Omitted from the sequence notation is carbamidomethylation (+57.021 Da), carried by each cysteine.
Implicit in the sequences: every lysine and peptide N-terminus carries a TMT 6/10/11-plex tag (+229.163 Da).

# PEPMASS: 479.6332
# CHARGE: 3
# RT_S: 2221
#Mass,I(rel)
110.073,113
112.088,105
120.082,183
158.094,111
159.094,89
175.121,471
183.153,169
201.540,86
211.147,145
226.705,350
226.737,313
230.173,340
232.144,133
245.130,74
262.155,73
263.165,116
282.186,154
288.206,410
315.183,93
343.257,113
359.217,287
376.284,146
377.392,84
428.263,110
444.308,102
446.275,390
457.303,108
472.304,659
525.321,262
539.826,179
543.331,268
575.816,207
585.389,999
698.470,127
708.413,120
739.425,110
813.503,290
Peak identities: none
Proposed sequence: no confident match

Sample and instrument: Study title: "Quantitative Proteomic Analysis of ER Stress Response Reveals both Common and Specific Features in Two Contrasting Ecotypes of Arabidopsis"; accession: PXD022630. Species of origin: Arabidopsis thaliana. The sample: material: whole seedlings. Digestion: trypsin. Note that the data were acquired on Q Exactive with HCD fragmentation.